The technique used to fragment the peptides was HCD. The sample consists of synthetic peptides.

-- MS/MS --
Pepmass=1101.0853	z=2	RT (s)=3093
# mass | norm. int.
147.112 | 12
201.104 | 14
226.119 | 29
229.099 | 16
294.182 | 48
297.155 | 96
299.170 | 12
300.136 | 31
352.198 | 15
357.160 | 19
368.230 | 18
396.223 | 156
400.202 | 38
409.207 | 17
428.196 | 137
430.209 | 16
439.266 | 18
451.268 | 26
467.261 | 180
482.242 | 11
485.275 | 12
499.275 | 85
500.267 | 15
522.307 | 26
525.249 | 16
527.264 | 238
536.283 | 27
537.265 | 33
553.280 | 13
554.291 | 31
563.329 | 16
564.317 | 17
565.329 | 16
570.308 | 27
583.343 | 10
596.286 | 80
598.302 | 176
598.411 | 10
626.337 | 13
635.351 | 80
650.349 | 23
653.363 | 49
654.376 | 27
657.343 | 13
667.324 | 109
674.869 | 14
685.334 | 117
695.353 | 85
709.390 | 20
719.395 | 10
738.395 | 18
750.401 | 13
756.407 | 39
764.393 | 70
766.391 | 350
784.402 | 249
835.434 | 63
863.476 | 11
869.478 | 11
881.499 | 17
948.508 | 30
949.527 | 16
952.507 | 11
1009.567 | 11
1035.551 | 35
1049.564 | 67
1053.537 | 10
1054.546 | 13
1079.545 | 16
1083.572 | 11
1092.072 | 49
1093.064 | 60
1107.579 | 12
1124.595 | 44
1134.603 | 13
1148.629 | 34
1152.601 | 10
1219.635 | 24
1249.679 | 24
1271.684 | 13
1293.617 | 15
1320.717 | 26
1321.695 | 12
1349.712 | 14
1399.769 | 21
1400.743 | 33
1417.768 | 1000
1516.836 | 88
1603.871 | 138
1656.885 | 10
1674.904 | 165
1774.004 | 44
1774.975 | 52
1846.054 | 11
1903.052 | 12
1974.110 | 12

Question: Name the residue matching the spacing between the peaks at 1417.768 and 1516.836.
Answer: The peaks are 99.068 apart, matching valine (V) with residue mass 99.068.

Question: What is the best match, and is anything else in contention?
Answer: MPAGAVASVPATVTLANLQDFK
Conf.: 99%

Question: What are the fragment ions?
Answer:
ion	m/z
y13+	1417.768
b9-H2O+	766.391
b9+	784.402
b6+	527.264
int(PAGAVA)	467.261
b7+	598.302
y16+	1674.904
int(PAGAV)	396.223
y15+	1603.871
b5+	428.196
b8+	685.334
b8-H2O+	667.324
int(PAGA)	297.155
y14+	1516.836
y6+	764.393
y9+	1049.564
y7+	835.434
b19-H2O+	1774.975
p-H2O++	1092.072
y2+	294.182
a9+	756.407
a5+	400.202
y21++	1035.551
y10+	1148.629
y13-NH3+	1400.743
y4+	537.265
b3+	300.136
y8+	948.508
int(PAG)	226.119
a7+	570.308
y12+	1320.717
y11+	1249.679
y5+	650.349
y13-H2O+	1399.769
y13++	709.390
b4+	357.160
y3+	409.207
b2+	229.099
a2+	201.104
b13-H2O+	1134.603
b12+ isotope	1054.546
y14-NH3++	750.401
a8+	657.343
y1+	147.112
int(LAN)	299.170
y16-H2O+	1656.885
b13+	1152.601
int(PATVTL)	583.343
b12+	1053.537

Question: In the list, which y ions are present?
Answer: y1, y2, y3, y4, y5, y6, y7, y8, y9, y10, y11, y12, y13, y14, y15, y16 and y21.

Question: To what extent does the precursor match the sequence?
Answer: theoretical_mz=1101.0854; error=-0.1 ppm.